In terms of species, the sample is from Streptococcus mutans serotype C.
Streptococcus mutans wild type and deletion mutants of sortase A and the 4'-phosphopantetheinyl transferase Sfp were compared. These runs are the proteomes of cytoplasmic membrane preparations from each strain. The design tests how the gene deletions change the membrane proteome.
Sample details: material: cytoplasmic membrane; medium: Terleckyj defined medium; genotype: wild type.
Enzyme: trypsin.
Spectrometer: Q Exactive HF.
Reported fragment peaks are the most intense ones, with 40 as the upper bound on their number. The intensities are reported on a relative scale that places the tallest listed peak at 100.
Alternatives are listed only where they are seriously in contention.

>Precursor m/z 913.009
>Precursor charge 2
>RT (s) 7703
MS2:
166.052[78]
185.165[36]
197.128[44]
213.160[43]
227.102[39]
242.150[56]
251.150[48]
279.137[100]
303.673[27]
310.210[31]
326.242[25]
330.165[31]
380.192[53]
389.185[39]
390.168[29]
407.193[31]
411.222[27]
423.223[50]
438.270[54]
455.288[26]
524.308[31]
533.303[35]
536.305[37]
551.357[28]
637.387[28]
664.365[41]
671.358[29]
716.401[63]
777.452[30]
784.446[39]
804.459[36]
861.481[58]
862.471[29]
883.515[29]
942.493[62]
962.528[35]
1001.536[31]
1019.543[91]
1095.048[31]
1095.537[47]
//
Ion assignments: y2 (279.14), y1 (166.05), y6 (716.40), y8 (942.49), internal-PVIQ (438.27), internal-VPEP (423.22), b2 (213.16), internal-PEPVIQ (664.37), y3-H2O (389.19), b7 (784.45), internal-PEPVI (536.31), a2 (185.17), b5-H2O (524.31), y3 (407.19), internal-LES (330.17), internal-PVI (310.21), y3-NH3 (390.17), b8 (883.52), internal-PVIQL (551.36), b6-H2O (637.39), b4 (455.29), b3 (326.24)
Top candidate: VILESIEVPEPVIQLM[+15.9949], probability 99%
Formula: C83H141N17O26S; Calculated mass: 1823.9954 Da; Explained intensity: 56%; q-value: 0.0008; Protein match: Elongation factor G (fusA, Q8DVV4); Protein positions: 395-410; Protein's organism: Streptococcus mutans; Precursor neutral mass: 1824.003 Da; Order not shown by the fragments: V1-I2, S5-E7, P9-E10, P11-I13